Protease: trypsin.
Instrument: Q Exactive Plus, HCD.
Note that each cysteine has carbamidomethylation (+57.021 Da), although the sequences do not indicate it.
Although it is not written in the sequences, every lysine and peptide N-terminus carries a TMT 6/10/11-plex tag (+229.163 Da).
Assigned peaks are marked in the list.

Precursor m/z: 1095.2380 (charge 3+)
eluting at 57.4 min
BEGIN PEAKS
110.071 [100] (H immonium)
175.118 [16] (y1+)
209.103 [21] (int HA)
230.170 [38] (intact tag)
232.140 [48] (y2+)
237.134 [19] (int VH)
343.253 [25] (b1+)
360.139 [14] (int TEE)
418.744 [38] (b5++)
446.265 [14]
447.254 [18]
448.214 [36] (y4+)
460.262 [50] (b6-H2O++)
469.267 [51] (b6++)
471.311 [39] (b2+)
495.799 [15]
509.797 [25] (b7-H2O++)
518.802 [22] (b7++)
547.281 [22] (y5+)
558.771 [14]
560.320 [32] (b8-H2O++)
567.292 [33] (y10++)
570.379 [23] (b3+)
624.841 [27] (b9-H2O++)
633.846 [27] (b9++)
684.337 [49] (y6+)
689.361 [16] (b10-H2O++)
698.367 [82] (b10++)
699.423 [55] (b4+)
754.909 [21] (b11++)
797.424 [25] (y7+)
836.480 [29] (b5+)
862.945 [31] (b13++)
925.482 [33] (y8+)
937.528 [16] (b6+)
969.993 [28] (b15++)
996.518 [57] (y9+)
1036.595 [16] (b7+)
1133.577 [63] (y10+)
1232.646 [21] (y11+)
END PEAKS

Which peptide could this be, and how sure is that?
LQVEHTVTEEITDVDLVHAQIHVSEGR (99%)